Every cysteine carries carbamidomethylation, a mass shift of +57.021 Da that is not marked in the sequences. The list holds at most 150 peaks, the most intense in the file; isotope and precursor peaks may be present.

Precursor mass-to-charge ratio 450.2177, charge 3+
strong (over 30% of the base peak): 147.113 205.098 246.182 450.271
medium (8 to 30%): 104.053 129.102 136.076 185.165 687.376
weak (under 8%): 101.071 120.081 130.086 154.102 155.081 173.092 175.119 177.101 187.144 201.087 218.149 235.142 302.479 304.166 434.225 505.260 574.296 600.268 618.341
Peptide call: AEEAQAMIASEAK
Certainty: 99%
PTMs: none
Bonds covered: 7 of 12
Neutral mass: 1347.631 Da
Residues whose order the peaks leave open: A1-E2, E3-A6, S10-E11
Labelled peaks: 147.113 [y(1) +K], 218.149 [y(2) +A], 434.225 [y(4) +SE], 505.260 [y(5) +A], 618.341 [y(6) +I], 201.087 [b(2) +AE], 600.268 [b(6)], 129.102 [y(1)-H2O], 130.086 [y(1)-NH3], 173.092 [a(2)], 101.071 [immonium Q], 104.053 [immonium M]

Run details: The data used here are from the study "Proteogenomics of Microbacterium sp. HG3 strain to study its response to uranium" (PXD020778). Species: Microbacterium sp. Experimental condition: strain: HG3. The proteins underwent trypsin digestion. The instrument was Q Exactive HF.